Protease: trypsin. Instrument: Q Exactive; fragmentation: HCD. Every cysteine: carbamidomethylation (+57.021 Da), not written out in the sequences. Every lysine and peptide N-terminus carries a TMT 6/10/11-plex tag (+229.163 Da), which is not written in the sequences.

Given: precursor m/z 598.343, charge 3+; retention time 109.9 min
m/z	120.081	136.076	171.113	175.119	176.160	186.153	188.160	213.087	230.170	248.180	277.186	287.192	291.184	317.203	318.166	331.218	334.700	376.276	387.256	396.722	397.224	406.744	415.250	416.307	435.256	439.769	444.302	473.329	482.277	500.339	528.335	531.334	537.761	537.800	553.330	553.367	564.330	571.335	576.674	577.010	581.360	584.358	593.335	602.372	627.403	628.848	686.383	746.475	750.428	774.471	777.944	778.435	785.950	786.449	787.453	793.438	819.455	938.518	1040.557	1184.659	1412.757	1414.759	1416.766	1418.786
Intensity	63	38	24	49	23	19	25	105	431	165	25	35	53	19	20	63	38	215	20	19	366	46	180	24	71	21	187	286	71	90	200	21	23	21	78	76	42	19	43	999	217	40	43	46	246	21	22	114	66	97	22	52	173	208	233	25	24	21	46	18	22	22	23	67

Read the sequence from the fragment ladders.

The precursor m/z of 598.343 at charge 3+ translates to a neutral mass of 1792.007 Da.

Reading from the C-terminal end, the y series starts at water plus a proton (19.018):
y1 376.276: +357.258 = K(+229.16)
y2 473.329: +97.053 = P
y3 602.372: +129.043 = E
MH+ - last y ion: 1190.64 = a stretch of undetermined residues

b ions in order from the N-terminus, measured from a proton (1.007):
b1 287.192: +286.185 = G with the terminal +229.16
b2 415.250: +128.058 = Q
b3 528.335: +113.085 = L/I
b4 627.403: +99.068 = V
b5 774.471: +147.068 = F

Between the cleavages of b 774.471 and y 602.372, by the precursor mass: 417.18 = a stretch of undetermined residues

The steps fix GQLVF[417.18]EPK, where a mass stands for residues that they leave open. Leu and Ile weigh the same, so both are written L.

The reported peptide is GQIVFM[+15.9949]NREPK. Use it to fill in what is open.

- M[+15.9949]NR: calculated 417.179, observed 417.18
The whole peptide comes to 1792.007 Da, against 1792.007 measured.

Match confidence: confident
Ions assigned: 120.081 is imm F | 230.170 is cleaved tag | 287.192 is b1 | 376.276 is y1 | 387.256 is a2 | 415.250 is b2 | 473.329 is y2 | 500.339 is a3 | 528.335 is b3 | 577.010 is precursor-CH4SO³⁺ | 584.358 is y3-H2O | 602.372 is y3 | 627.403 is b4 | 746.475 is a5 | 774.471 is b5